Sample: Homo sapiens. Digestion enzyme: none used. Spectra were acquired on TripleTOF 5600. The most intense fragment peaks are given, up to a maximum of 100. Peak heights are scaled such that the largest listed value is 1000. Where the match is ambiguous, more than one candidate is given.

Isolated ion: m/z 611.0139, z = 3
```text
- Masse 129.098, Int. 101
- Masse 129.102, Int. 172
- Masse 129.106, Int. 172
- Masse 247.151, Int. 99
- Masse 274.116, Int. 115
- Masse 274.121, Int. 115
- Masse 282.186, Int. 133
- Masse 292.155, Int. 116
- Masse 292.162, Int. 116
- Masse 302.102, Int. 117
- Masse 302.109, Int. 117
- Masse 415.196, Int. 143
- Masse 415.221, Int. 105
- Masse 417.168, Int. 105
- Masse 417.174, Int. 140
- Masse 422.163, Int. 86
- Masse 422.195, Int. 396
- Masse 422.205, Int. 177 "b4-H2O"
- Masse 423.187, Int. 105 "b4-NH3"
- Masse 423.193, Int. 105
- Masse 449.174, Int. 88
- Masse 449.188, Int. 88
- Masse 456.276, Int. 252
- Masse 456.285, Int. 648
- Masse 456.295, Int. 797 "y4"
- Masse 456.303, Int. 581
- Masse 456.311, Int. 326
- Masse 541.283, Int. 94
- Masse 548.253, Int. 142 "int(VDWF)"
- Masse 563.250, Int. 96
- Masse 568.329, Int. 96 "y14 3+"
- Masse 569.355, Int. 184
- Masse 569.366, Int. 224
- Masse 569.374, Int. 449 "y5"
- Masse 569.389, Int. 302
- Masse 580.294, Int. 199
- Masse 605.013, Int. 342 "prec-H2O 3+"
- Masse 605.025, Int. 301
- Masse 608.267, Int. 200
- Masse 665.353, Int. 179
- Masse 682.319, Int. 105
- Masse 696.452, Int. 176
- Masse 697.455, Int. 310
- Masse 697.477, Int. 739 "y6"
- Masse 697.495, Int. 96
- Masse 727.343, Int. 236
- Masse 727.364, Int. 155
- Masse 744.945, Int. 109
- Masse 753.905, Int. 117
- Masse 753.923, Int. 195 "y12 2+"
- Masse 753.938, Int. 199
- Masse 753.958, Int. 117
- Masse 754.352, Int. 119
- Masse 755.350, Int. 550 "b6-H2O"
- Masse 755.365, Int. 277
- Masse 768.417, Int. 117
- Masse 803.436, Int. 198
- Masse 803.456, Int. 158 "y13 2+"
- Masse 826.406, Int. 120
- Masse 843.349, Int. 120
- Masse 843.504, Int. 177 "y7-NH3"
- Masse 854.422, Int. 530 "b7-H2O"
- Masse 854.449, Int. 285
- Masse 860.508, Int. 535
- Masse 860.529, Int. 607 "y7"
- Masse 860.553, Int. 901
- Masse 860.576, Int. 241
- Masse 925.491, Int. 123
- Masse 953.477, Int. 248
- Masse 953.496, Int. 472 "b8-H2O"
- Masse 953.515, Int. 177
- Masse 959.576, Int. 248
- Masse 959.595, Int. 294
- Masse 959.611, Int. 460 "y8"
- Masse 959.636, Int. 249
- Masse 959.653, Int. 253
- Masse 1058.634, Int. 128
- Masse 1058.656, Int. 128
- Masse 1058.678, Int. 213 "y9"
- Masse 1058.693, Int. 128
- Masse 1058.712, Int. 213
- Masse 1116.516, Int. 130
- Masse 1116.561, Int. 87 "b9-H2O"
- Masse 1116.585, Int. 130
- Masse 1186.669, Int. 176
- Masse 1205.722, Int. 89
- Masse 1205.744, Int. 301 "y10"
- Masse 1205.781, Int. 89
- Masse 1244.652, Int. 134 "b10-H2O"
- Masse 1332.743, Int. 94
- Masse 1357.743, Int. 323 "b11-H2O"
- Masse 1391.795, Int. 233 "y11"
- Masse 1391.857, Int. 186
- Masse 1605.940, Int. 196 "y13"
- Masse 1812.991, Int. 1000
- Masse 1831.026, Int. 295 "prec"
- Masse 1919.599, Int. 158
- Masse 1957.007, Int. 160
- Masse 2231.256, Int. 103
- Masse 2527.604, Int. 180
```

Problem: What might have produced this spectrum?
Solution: QPVDWFVVYKLPALR
How sure: 99%